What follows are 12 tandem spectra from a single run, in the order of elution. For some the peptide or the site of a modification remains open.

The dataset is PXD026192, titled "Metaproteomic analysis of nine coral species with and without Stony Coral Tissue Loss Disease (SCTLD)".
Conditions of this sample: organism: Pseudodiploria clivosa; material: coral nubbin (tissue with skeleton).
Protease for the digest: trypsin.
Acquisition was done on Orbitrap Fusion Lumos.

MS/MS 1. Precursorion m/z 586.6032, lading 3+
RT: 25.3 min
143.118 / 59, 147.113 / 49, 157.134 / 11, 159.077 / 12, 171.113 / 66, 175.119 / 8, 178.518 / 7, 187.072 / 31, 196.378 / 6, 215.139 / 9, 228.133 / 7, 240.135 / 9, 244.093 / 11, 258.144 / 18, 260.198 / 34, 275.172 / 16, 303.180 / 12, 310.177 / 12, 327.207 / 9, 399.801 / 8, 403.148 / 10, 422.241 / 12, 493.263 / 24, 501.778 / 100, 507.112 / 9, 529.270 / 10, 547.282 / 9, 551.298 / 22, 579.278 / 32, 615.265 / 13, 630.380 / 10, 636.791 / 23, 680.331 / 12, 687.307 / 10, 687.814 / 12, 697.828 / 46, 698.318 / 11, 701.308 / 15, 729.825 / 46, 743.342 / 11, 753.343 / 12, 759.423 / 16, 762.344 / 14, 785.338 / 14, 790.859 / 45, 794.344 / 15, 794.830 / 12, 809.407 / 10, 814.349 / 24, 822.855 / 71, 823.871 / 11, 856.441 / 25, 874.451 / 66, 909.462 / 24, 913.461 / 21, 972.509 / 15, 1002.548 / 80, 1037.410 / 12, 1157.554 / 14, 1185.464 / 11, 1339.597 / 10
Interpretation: LGEGEN[Deamidated]TM[Oxidation]TKEEFQK, probability 0.99
Peaks accounted for: y14++ = 822.86 | b2+ = 171.11 | a2+ = 143.12 | y1+ = 147.11 | y12-CH4SO++ = 697.83 | y12++ = 729.83 | y14-CH4SO++ = 790.86 | y9++ = 579.28 | y14-NH3++ = 814.35 | y7+ = 909.46 | y10++ = 636.79 | y2-NH3+ = 258.14 | y2+ = 275.17 | y11++ = 701.31 | y13++ = 794.34 | y9+ = 1157.55 | y13-H2O++ = 785.34 | y13-CH4SO++ = 762.34 | y3+ = 422.24 | y5+ = 680.33 | int(GEG) = 244.09 | int(GEN[Deamidated]T) = 403.15 | y9-CH4SO++ = 547.28

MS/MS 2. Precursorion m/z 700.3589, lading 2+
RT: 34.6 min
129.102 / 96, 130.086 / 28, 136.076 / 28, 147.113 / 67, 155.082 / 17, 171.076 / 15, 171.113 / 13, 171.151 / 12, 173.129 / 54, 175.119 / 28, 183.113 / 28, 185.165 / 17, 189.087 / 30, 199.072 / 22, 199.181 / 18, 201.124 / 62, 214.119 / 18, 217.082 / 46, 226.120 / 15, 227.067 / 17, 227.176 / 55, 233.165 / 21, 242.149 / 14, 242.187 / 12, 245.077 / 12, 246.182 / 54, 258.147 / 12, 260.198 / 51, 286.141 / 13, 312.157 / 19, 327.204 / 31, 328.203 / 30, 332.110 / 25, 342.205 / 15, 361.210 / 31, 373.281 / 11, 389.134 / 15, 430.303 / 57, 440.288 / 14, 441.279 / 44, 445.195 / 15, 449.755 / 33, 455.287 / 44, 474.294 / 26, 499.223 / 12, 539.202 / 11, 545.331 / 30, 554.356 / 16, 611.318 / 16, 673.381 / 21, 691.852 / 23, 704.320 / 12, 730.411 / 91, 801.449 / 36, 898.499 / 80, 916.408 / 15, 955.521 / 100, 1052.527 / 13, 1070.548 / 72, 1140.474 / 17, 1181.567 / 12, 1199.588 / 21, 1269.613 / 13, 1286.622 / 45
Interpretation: ISEN[Deamidated]GPAGQDGILK, probability 0.99
Peaks accounted for: y10+ = 955.52 | y1-H2O+ = 129.10 | y7+ = 730.41 | y9+ = 898.50 | y11+ = 1070.55 | y1+ = 147.11 | b2+ = 201.12 | y4+ = 430.30 | int(IL) = 227.18 | a2+ = 173.13 | y2+ = 260.20 | int(SE) = 217.08 | y13+ = 1286.62 | y8+ = 801.45 | y9++ = 449.76 | int(SE-CO) = 189.09 | y5+ = 545.33 | b2-H2O+ = 183.11 | y1-NH3+ = 130.09 | int(SEN[Deamidated]) = 332.11 | precursor-NH3++ = 691.85 | int(SE-H2O) = 199.07 | y6+ = 673.38 | y12+ = 1199.59 | b3-H2O+ = 312.16 | int(IL-CO) = 199.18 | int(EN[Deamidated]-H2O) = 227.07 | int(GP) = 155.08 | int(SEN[Deamidated]G) = 389.13 | int(GPA) = 226.12 | b4+ = 445.20 | int(DGI) = 286.14 | y13-NH3+ = 1269.61 | y11-H2O+ = 1052.53 | int(GI) = 171.11 | int(EN[Deamidated]) = 245.08 | y2-H2O+ = 242.19 | y3+ = 373.28

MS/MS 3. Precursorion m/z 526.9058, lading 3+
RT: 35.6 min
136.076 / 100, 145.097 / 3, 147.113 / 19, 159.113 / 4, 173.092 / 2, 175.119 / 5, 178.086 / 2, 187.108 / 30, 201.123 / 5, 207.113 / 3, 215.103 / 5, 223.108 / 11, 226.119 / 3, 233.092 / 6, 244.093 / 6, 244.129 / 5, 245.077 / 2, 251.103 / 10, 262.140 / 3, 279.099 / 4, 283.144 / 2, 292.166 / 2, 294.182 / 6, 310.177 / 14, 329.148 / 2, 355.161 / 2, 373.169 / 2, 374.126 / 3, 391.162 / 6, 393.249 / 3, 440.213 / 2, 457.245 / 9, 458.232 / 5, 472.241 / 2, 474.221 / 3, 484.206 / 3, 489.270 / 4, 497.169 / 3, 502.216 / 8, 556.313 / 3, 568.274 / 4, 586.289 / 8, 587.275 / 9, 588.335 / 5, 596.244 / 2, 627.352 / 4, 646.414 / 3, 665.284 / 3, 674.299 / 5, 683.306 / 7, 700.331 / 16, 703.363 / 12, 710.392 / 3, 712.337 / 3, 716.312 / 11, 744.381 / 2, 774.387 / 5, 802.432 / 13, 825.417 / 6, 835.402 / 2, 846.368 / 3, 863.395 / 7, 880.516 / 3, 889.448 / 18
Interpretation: none found

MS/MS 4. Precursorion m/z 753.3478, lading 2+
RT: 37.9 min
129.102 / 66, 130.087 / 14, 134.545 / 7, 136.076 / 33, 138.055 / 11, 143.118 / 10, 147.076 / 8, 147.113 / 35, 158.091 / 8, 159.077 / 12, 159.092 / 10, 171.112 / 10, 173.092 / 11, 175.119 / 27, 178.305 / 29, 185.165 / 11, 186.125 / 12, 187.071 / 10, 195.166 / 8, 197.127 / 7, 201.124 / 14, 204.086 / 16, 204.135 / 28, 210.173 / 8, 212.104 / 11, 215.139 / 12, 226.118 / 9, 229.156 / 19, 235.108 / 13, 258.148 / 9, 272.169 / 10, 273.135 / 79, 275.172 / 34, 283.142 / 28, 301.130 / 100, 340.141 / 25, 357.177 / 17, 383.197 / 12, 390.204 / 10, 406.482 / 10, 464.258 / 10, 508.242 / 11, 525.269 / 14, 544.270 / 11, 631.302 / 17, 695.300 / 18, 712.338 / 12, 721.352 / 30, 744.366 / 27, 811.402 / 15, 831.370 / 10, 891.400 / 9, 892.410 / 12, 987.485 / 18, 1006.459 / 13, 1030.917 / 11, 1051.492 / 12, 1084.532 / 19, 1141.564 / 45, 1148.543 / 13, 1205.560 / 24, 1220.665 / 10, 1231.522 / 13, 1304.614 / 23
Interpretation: HYGPGWLSM[Oxidation]AN[Deamidated]AGK, probability 0.99
Peaks accounted for: b2+ = 301.13 | a2+ = 273.14 | y1-H2O+ = 129.10 | y12-CH4SO+ = 1141.56 | y1+ = 147.11 | y3+ = 275.17 | imm Y = 136.08 | precursor-CH4SO++ = 721.35 | y2+ = 204.14 | b3-H2O+ = 340.14 | y12+ = 1205.56 | y10-CH4SO+ = 987.49 | y7+ = 695.30 | y7-CH4SO+ = 631.30 | y1-NH3+ = 130.09 | y11+ = 1148.54 | b11+ = 1231.52 | y10+ = 1051.49 | y2-H2O+ = 186.13 | y6-CH4SO+ = 544.27 | int(GPG) = 212.10 | y4+ = 390.20 | imm W = 159.09 | y3-NH3+ = 258.15

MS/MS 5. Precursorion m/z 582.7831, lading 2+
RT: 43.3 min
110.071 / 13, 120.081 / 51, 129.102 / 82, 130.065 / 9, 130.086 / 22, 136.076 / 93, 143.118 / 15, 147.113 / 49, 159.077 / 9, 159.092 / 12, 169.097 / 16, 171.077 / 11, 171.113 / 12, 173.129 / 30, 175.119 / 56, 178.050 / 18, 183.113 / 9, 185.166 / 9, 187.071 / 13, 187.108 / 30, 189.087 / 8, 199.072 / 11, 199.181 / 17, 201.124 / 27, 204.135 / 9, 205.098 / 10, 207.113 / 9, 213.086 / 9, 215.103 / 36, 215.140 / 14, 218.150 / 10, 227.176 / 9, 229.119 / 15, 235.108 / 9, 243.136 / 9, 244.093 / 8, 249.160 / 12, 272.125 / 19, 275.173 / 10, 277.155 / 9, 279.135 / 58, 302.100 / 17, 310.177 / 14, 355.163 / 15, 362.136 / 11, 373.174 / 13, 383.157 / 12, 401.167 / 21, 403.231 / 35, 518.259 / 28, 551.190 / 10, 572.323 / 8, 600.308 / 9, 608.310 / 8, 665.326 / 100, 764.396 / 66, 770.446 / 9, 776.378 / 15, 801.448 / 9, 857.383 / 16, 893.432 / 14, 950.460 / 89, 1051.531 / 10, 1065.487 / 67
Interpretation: VN[Deamidated]GEVFDLDR, probability 0.99
Peaks accounted for: y5+ = 665.33 | y8+ = 950.46 | y9+ = 1065.49 | y6+ = 764.40 | y1+ = 175.12 | imm F = 120.08 | b2+ = 215.10 | y3+ = 403.23 | a2+ = 187.11 | y4+ = 518.26 | int(EV-CO) = 201.12 | b4+ = 401.17 | b3+ = 272.13 | int(N[Deamidated]GE) = 302.10 | int(EV) = 229.12 | y7+ = 893.43 | int(GE) = 187.07 | a4+ = 373.17 | b4-H2O+ = 383.16 | int(GE-CO) = 159.08

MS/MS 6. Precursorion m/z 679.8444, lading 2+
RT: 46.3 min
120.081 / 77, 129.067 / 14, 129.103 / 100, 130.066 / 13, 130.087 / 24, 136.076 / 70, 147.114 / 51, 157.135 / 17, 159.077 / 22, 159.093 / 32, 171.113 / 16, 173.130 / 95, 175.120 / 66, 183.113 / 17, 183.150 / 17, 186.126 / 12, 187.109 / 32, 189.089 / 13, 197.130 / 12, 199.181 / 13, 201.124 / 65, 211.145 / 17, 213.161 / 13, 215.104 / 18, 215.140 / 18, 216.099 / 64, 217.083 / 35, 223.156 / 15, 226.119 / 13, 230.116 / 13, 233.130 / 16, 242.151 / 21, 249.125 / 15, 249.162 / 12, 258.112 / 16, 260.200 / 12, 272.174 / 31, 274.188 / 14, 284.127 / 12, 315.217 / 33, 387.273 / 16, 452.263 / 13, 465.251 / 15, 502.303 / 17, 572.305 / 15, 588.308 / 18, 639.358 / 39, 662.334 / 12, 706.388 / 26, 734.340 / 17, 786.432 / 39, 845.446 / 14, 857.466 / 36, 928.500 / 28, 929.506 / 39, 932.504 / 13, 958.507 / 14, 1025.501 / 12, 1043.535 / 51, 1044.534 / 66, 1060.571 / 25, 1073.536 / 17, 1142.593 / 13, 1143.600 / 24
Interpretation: TNVDAAFHN[Deamidated]LVR picked at isotope +1, probability 0.70; TN[Deamidated]VDAAFHN[Deamidated]LVR, probability 0.15; another sequence or form, probability 0.15
Peaks accounted for, assuming the first: imm F = 120.08 | y9+ M+1 = 1044.53 | y1+ = 175.12 | b2+ = 216.10 | y9+ = 1043.54 | y5+ = 639.36 | y8+ M+1 = 929.51 | y6+ = 786.43 | y7+ = 857.47 | y8+ = 928.50 | y10+ M+1 = 1143.60 | y4+ = 502.30 | int(DAA) = 258.11 | y3+ = 387.27 | int(HN[Deamidated]LV) = 465.25 | y2+ = 274.19 | y10+ = 1142.59 | y9-H2O+ = 1025.50

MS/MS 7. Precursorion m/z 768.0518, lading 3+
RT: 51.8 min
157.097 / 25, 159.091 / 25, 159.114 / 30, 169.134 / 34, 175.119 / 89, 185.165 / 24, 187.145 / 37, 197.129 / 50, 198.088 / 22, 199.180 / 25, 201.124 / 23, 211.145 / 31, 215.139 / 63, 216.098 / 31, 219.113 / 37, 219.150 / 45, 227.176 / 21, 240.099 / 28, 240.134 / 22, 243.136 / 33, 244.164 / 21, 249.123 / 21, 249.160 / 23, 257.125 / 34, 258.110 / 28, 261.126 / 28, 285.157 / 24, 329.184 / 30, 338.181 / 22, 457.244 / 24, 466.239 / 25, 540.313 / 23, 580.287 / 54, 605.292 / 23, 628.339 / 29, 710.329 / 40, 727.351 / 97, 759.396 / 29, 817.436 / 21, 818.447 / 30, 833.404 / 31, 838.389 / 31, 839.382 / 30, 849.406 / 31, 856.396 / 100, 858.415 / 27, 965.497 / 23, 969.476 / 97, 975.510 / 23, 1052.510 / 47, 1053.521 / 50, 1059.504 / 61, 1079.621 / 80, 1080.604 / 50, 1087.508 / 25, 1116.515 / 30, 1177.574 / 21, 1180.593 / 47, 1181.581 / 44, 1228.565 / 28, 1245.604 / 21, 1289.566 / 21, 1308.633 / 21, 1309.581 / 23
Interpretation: FANTLVGVQQQM[Oxidation]LEFNQYR, probability 0.99
Peaks accounted for: y6+ = 856.40 | y5+ = 727.35 | y7+ = 969.48 | y1+ = 175.12 | y4+ = 580.29 | y8-CH4SO+ M+1 = 1053.52 | y8-CH4SO+ = 1052.51 | y5-NH3+ = 710.33 | b2+ = 219.11 | y6-H2O+ = 838.39 | y8+ = 1116.52 | y6-NH3+ = 839.38 | int(NTL) = 329.18 | b6-H2O+ = 628.34 | y3+ = 466.24 | int(GVQ) = 285.16 | y2+ = 338.18 | y10-CH4SO+ = 1308.63

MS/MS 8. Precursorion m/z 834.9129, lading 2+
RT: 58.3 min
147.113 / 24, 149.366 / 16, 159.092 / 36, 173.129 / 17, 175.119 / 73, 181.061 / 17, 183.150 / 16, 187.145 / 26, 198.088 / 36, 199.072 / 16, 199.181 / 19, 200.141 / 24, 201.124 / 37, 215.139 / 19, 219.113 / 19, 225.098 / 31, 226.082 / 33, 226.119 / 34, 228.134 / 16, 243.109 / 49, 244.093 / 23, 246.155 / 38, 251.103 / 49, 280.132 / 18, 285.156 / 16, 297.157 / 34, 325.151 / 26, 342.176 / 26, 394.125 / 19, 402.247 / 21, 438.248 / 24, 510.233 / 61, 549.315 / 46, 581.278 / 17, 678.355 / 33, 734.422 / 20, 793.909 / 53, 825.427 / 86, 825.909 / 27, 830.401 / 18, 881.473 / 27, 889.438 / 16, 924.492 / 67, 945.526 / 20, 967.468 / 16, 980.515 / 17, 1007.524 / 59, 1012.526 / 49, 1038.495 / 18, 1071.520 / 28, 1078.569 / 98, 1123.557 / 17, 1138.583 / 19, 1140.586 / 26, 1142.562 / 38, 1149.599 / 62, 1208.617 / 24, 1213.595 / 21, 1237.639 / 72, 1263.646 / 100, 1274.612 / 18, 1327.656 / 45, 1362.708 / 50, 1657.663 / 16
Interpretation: unknown

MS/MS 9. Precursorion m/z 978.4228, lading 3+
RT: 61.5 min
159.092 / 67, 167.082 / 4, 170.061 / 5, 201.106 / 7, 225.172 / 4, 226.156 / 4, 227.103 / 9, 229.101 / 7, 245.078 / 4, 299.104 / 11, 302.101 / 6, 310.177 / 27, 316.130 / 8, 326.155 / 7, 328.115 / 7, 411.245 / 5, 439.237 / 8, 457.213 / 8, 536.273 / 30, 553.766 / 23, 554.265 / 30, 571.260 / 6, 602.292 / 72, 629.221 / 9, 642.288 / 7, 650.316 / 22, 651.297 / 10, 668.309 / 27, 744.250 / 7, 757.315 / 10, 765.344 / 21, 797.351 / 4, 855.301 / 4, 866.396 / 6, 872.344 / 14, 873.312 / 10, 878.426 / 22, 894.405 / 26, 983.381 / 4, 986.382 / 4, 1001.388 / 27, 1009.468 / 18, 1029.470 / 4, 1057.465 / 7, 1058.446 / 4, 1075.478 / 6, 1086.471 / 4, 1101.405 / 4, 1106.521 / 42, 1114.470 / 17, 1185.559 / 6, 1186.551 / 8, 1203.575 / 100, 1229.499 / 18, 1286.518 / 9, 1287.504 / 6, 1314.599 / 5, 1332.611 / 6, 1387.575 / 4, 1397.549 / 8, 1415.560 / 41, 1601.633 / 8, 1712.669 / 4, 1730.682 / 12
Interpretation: no peptide assigned

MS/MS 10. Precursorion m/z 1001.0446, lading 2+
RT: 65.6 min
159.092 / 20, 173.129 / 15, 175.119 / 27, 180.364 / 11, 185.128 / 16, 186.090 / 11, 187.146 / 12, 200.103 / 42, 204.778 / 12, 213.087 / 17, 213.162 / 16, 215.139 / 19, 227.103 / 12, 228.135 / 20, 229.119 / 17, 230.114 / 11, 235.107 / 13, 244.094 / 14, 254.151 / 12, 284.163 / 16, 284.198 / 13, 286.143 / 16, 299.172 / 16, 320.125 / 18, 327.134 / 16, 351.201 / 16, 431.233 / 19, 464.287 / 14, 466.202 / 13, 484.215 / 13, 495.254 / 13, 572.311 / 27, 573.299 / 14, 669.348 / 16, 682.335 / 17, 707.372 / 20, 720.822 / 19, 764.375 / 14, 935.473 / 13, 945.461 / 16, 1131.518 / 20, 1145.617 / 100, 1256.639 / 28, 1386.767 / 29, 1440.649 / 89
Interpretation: AGGSASALLQPLLDN[Deamidated]QIGFK, probability 0.75; AGGSASALLQPLLDNQ[Deamidated]IGFK, probability 0.15
Peaks accounted for, assuming the first: y10+ = 1145.62 | y12+ = 1386.77 | y11-NH3+ = 1256.64 | y6+ = 707.37 | y3+ = 351.20 | int(QIG) = 299.17 | y4+ = 464.29 | y8+ = 935.47 | b7-H2O+ = 484.22 | b3+ = 186.09 | int(ASA) = 230.11

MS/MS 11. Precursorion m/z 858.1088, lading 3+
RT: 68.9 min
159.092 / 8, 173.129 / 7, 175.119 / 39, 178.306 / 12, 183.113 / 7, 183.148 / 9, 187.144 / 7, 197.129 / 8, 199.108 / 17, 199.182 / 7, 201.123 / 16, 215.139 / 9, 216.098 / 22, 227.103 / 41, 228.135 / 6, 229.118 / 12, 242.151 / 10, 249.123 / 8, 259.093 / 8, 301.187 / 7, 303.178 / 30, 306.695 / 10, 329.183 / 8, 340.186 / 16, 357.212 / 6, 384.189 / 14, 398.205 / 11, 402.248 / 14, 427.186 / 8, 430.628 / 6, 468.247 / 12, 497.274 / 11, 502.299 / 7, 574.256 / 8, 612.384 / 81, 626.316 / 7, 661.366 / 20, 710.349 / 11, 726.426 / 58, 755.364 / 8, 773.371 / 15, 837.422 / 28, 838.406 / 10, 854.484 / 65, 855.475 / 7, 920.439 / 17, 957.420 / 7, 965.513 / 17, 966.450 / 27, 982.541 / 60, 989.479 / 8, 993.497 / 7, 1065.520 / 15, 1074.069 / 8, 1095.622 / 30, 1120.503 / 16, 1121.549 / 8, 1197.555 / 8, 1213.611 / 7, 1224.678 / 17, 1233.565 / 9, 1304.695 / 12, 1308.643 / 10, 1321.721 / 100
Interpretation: none found

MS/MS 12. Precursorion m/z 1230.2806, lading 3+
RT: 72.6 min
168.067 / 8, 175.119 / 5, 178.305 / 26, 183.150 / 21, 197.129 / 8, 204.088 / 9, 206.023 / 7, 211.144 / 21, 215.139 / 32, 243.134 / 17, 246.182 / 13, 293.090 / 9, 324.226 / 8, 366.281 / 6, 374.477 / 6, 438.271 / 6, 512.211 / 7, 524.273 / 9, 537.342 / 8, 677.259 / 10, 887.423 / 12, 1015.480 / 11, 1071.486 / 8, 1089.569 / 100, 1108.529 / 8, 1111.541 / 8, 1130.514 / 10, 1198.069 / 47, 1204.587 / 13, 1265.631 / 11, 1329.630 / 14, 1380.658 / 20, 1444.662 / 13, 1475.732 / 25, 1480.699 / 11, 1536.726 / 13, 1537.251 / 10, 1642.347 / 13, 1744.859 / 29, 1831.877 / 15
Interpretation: ELYPLLN[Deamidated]VDDLYGTLHSPGDGTIDPASWATSLTR, probability 0.50; ELYPLLNVDDLYGTLHSPGDGTIDPASWATSLTR picked at isotope +1, probability 0.40
Peaks accounted for, assuming the first: y10+ = 1089.57 | a2+ = 215.14 | y17+ = 1744.86 | y14+ = 1475.73 | int(PL) = 211.14 | int(PL-CO) = 183.15 | b2+ = 243.13 | y18+ = 1831.88 | y11+ = 1204.59 | y28++ = 1480.70 | y29++ = 1537.25 | y22-H2O++ = 1111.54 | int(PLL) = 324.23 | y1+ = 175.12